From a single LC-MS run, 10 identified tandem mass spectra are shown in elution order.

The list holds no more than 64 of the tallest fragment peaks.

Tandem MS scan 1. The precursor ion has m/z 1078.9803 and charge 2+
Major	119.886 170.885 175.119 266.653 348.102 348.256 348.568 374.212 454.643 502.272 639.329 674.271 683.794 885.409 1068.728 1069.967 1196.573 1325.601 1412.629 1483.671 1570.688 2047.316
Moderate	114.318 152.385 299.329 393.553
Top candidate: GSQDAQSASESGNEGLHQAQR
Reliability: 90%
Other contenders: n/a
Intensity explained: 54%
Cleavages seen: 9 of 20
Source protein: Uncharacterized protein (AXG93_3751s1080, A0A176W199)
Peak labels: 175.119 (y1); 374.212 (y3); 502.272 (y4); 639.329 (y5); 674.271 (b7); 885.409 (y17++); 1069.967 (precursor-H2O++); 1196.573 (y11); 1325.601 (y12); 1412.629 (y13); 1483.671 (y14)

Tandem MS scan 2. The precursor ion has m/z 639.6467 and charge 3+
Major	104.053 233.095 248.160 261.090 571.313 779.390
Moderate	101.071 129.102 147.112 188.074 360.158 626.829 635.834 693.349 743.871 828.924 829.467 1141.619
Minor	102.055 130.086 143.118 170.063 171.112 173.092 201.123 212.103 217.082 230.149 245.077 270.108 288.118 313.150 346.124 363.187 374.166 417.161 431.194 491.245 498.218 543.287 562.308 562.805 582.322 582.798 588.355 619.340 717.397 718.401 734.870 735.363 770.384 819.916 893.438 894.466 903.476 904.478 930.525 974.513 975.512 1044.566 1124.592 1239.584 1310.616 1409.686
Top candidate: MEVATDEPNTPIKQDTK
Reliability: 99%
Other contenders: n/a
Intensity explained: 82%
Cleavages seen: 14 of 16
Source protein: inorganic diphosphatase (AXG93_2210s1200, A0A176VZA4)
Peak labels: 101.071 (Imm-Q); 102.055 (Imm-E); 104.053 (Imm-M); 129.102 (y1-H2O); 130.086 (y1-NH3); 143.118 (int VA-CO); 147.112 (y1); 171.112 (int VA); 173.092 (y3-H2O++); 212.103 (int PN); 217.082 (int TD); 230.149 (y2-H2O); 233.095 (a2); 245.077 (int DE); 248.160 (y2); 261.090 (b2); 270.108 (int ATD-H2O); 288.118 (int ATD); 313.150 (int PNT); 346.124 (int TDE); 360.158 (b3); 363.187 (y3); 417.161 (int ATDE); 431.194 (b4); 491.245 (y4); 562.308 (y10-H2O++); 562.805 (y10-NH3++); 571.313 (y10++); 582.322 (int PIKQD); 619.340 (y5); 626.829 (y11-H2O++); 635.834 (y11++); 693.349 (y12++); 734.870 (y13-H2O++); 735.363 (y13-NH3++); 743.871 (y13++); 770.384 (y14-H2O++); 779.390 (y14++); 819.916 (y15-H2O++); 828.924 (y15++); 893.438 (y16++); 930.525 (y8); 1044.566 (y9); 1124.592 (y10-NH3); 1141.619 (y10)

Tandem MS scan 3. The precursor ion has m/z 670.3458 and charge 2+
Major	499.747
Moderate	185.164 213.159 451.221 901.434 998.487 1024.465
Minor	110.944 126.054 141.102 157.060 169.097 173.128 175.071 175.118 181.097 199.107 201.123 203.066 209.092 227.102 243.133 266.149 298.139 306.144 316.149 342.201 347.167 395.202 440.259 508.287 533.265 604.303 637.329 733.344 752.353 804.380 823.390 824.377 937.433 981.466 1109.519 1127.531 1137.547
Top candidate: VLEPPAEASVGDR
Reliability: 99%
Other contenders: n/a
Intensity explained: 78%
Cleavages seen: 9 of 12
Peak labels: 141.102 (int PA-CO); 169.097 (int PA); 175.118 (y1); 185.164 (a2); 199.107 (int EP-CO); 209.092 (int EP-H2O); 213.159 (b2); 227.102 (int EP); 243.133 (int LE); 266.149 (int PPA); 298.139 (int PAE); 342.201 (b3); 347.167 (y3); 451.221 (y9++); 499.747 (y10++); 533.265 (y5); 604.303 (y6); 733.344 (y7); 804.380 (y8); 901.434 (y9); 981.466 (y10-NH3); 998.487 (y10); 1109.519 (y11-H2O); 1127.531 (y11)

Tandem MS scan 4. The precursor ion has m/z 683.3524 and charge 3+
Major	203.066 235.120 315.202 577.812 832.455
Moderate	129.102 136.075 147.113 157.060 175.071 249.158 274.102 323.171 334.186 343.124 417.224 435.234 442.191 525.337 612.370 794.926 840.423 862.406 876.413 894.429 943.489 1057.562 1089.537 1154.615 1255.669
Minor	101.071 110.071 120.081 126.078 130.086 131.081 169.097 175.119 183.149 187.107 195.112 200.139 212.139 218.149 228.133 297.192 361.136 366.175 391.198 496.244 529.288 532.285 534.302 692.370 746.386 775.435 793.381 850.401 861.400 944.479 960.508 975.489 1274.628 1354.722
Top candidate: SDASVPHVTPPQGYSPIPAK
Reliability: 99%
Other contenders: n/a
Intensity explained: 79%
Cleavages seen: 16 of 19
Peak labels: 101.071 (Imm-Q); 110.071 (Imm-H); 129.102 (y1-H2O); 130.086 (y1-NH3); 136.075 (Imm-Y); 147.113 (y1); 169.097 (int PA); 175.071 (a2); 187.107 (int SV); 195.112 (int PP); 200.139 (y2-H2O); 203.066 (b2); 218.149 (y2); 235.120 (int PH); 274.102 (b3); 297.192 (y3-H2O); 315.202 (y3); 323.171 (int PPQ); 334.186 (int VPH); 343.124 (b4-H2O); 361.136 (b4); 435.234 (int PHVT); 442.191 (b5-H2O); 496.244 (b10++); 525.337 (y5); 529.288 (y10++); 532.285 (int PHVTP); 577.812 (y11++); 612.370 (y6); 775.435 (y7); 793.381 (b8); 794.926 (y15++); 832.455 (y8); 876.413 (b9-H2O); 894.429 (b9); 943.489 (y9-NH3); 960.508 (y9); 1057.562 (y10); 1154.615 (y11); 1255.669 (y12); 1354.722 (y13)

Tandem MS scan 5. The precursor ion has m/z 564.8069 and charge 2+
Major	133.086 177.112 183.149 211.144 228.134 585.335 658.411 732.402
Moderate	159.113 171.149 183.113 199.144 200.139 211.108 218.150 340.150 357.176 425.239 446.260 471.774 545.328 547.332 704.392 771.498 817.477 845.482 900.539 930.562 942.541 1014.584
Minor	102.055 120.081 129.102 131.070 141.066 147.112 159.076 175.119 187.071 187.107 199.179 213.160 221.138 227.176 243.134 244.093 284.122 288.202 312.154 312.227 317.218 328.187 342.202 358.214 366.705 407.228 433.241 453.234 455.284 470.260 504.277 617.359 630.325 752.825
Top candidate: GEPIFPAELR
Reliability: 99%
Other contenders: n/a
Intensity explained: 20%
Cleavages seen: 6 of 9
Source protein: xanthine dehydrogenase (AXG93_1040s1020, A0A176VEQ9)
Peak labels: 102.055 (Imm-E); 120.081 (Imm-F); 159.076 (a2); 175.119 (y1); 187.071 (b2); 284.122 (b3); 288.202 (y2); 366.705 (y6++); 471.774 (y8++); 585.335 (y5); 732.402 (y6); 845.482 (y7); 942.541 (y8)
Likely interfering peptide: LNELLVEVAK/2 at m/z 564.34, with 147.112 (y1); 218.150 (y2); 228.134 (b2); 317.218 (y3); 357.176 (b3); 446.260 (y4); 470.260 (b4); 545.328 (y5); 658.411 (y6); 771.498 (y7); 900.539 (y8); 1014.584 (y9)

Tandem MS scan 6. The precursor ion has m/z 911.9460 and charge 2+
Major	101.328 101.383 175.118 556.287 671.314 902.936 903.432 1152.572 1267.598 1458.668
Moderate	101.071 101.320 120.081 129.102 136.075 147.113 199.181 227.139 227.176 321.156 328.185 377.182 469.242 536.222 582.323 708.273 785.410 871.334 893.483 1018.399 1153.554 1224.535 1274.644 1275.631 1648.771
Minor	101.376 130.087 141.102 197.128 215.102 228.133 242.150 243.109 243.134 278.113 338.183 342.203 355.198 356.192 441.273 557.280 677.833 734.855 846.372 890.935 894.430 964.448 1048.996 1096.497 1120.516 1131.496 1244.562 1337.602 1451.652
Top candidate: [+42.0106]-ALQNIGAGNRDDAFYR
Reliability: 99%
Other contenders: n/a
Intensity explained: 52%
Cleavages seen: 8 of 15
Source protein: W2 domain-containing protein (MARPO_0040s0085, A0A2R6X2S3)
Peak labels: 101.071 (Imm-Q); 120.081 (Imm-F); 136.075 (Imm-Y); 175.118 (y1); 227.139 (b2); 228.133 (int NI); 242.150 (int LQ); 243.109 (int QN); 321.156 (y2-NH3); 338.183 (y2); 355.198 (b3); 356.192 (int LQN); 469.242 (b4); 556.287 (y4); 582.323 (b5); 671.314 (y5); 677.833 (y12++); 734.855 (y13++); 902.936 (precursor-H2O++); 903.432 (precursor-NH3++); 1152.572 (b11); 1224.535 (y11-NH3); 1267.598 (b12); 1451.652 (y13-NH3); 1648.771 (b15)

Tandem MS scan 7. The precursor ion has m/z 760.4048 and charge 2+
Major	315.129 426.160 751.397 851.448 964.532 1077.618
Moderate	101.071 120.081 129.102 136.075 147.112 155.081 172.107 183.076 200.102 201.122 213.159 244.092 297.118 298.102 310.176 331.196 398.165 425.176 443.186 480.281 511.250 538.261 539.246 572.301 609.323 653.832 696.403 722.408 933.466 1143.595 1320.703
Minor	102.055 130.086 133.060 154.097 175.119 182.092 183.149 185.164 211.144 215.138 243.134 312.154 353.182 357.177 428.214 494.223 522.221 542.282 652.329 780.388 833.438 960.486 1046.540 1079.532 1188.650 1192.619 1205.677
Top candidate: QADQIIELEGLYK
Reliability: 99%
Other contenders: n/a
Intensity explained: 77%
Cleavages seen: 10 of 12
Source protein: Kinesin-like calmodulin-binding protein (AXG93_4225s1170, A0A176WSK4)
Peak labels: 101.071 (a1); 102.055 (Imm-E); 129.102 (y1-H2O); 130.086 (y1-NH3); 136.075 (Imm-Y); 147.112 (y1); 172.107 (a2); 182.092 (b2-H2O); 183.076 (b2-NH3); 200.102 (b2); 215.138 (int IE-CO); 243.134 (int IE); 244.092 (int DQ); 297.118 (b3-H2O); 298.102 (b3-NH3); 310.176 (y2); 315.129 (b3); 357.177 (int DQI); 425.176 (b4-H2O); 426.160 (b4-NH3); 428.214 (int ADQI); 443.186 (b4); 480.281 (y4); 538.261 (b5-H2O); 539.246 (b5-NH3); 609.323 (y5); 652.329 (b6-NH3); 722.408 (y6); 751.397 (precursor-H2O++); 780.388 (b7-H2O); 833.438 (y7-H2O); 851.448 (y7); 964.532 (y8); 1077.618 (y9); 1079.532 (b10-H2O); 1188.650 (y10-NH3); 1192.619 (b11-H2O); 1205.677 (y10); 1320.703 (y11)

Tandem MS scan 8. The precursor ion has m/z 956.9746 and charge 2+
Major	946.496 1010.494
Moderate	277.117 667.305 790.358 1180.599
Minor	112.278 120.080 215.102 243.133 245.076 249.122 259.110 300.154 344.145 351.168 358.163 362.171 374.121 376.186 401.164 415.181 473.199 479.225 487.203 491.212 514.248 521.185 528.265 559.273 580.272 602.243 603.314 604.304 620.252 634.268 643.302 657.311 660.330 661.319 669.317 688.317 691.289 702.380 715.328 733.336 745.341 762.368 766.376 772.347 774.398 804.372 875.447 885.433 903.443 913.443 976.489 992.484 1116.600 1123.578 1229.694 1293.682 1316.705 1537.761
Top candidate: EFVDELGIPFVSTQM[+15.9949]GK
Reliability: 99%
Other contenders: n/a
Intensity explained: 83%
Cleavages seen: 13 of 16
Peak labels: 120.080 (Imm-F); 215.102 (int VD); 243.133 (int EL); 245.076 (int DE); 249.122 (a2); 259.110 (b2-H2O); 277.117 (b2); 300.154 (int ELG); 344.145 (int VDE); 351.168 (y3); 358.163 (int DEL); 362.171 (int FVD); 376.186 (b3); 415.181 (int DELG); 473.199 (b4-H2O); 479.225 (y4); 491.212 (b4); 580.272 (y5); 602.243 (b5-H2O); 620.252 (b5); 660.330 (int PFVSTQ); 667.305 (y6); 702.380 (y7-CH4SO); 715.328 (b6-H2O); 733.336 (b6); 762.368 (a7); 766.376 (y7); 772.347 (b7-H2O); 790.358 (b7); 875.447 (a8); 885.433 (b8-H2O); 903.443 (b8); 913.443 (y8); 946.496 (y9-CH4SO); 992.484 (y9-H2O); 1010.494 (y9); 1116.600 (y11-CH4SO); 1123.578 (y10); 1180.599 (y11); 1293.682 (y12); 1537.761 (y14)

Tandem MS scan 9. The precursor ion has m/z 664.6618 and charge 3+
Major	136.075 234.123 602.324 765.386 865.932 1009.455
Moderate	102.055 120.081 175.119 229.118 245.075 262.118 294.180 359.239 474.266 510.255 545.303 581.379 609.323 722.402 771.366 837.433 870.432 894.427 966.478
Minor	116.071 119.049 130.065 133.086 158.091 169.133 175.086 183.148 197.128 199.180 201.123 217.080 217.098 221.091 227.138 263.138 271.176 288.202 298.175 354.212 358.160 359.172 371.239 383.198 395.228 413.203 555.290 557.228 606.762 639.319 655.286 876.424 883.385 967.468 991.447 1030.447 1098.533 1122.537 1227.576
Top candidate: NFPPVTDVLDEYGADALR
Reliability: 99%
Other contenders: n/a
Intensity explained: 81%
Cleavages seen: 14 of 17
Peak labels: 102.055 (Imm-E); 120.081 (Imm-F); 136.075 (Imm-Y); 158.091 (y1-NH3); 169.133 (int PV-CO); 175.119 (y1); 197.128 (int PV); 201.123 (int VT); 217.080 (int TD); 221.091 (int YG); 229.118 (int LD); 234.123 (a2); 245.075 (int DE); 262.118 (b2); 271.176 (y2-NH3); 288.202 (y2); 294.180 (int PPV); 298.175 (int PVT); 358.160 (int LDE); 359.172 (b3); 359.239 (y3); 383.198 (y7++); 395.228 (int PPVT); 413.203 (int PVTD); 474.266 (y4); 510.255 (int PPVTD); 545.303 (y5); 555.290 (b5); 602.324 (y6); 609.323 (int PPVTDV); 765.386 (y7); 771.366 (b7); 865.932 (y16++); 870.432 (b8); 876.424 (y8-H2O); 894.427 (y8); 991.447 (y9-H2O); 1009.455 (y9); 1098.533 (b10); 1122.537 (y10); 1227.576 (b11)

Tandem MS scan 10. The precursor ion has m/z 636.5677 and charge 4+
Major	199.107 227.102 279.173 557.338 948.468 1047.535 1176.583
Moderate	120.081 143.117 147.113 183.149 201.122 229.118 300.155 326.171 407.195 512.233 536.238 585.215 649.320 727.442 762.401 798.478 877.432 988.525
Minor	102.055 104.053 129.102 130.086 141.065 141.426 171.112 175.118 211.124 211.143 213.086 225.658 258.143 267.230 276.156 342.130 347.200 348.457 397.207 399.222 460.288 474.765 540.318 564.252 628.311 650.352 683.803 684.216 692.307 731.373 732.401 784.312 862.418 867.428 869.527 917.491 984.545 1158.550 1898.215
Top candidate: DLAVQFGMLDPDEQDAAGIPLTAR
Reliability: 99%
Other contenders: n/a
Intensity explained: 37%
Cleavages seen: 13 of 23
Source protein: Peroxiredoxin (AXG93_903s1190, A0A176VZA8)
Peak labels: 102.055 (Imm-E); 104.053 (Imm-M); 120.081 (Imm-F); 175.118 (y1); 201.122 (a2); 229.118 (b2); 279.173 (y5++); 300.155 (b3); 326.171 (int LDP); 342.130 (int PDE); 347.200 (y3); 399.222 (b4); 460.288 (y4); 540.318 (y5-NH3); 557.338 (y5); 585.215 (int PDEQD); 727.442 (y7); 731.373 (b7); 798.478 (y8); 862.418 (b8); 869.527 (y9); 984.545 (y10)

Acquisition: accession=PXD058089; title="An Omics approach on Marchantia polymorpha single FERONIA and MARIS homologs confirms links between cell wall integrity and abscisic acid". Organism: Marchantia polymorpha. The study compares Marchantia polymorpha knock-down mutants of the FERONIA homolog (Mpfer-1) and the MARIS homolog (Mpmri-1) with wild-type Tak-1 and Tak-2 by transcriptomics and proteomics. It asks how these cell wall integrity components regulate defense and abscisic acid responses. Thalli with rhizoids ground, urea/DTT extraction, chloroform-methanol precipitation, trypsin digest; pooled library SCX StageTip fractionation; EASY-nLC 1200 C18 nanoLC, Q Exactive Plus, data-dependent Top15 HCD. Conditions of this sample: run type: fraction series; material: thallus with rhizoids; pooled conditions: Tak-1, Tak-2, Mpfer-1, Mpmri-1; extract: strong cation exchange fractionation; fraction: SCX fraction 5. The digesting enzyme was trypsin. Fragment spectra were generated by HCD and measured on Q Exactive Plus.